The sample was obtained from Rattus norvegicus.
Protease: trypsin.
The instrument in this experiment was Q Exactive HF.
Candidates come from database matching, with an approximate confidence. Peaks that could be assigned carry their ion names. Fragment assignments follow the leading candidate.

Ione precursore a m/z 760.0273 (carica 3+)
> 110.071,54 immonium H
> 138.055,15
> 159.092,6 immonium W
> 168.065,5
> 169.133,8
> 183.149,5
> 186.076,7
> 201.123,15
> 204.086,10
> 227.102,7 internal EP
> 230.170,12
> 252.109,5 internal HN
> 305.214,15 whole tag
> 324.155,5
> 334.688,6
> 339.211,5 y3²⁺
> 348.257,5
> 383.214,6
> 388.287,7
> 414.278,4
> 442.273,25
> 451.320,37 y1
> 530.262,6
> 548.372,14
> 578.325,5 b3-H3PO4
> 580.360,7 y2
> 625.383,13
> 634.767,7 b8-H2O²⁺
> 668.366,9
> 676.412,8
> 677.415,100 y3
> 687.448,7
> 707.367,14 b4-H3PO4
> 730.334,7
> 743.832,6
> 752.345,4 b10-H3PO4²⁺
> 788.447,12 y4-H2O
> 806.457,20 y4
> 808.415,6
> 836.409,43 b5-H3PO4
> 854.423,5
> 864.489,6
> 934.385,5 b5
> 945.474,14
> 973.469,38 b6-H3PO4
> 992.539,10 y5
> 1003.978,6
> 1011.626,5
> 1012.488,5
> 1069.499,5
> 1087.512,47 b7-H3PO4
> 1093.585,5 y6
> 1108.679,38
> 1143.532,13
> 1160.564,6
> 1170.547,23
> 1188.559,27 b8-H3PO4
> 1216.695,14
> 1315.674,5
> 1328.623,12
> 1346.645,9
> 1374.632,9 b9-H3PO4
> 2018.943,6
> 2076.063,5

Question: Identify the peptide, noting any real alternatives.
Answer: (tmtpro)-GFS(ph)EEHNTWEPEK(tmtpro), probability 99%

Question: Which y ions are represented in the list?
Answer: y1, y2, y3, y4, y5 and y6.

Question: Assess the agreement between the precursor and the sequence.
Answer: The mass error is 0.0 ppm, as the calculated m/z is 760.0273.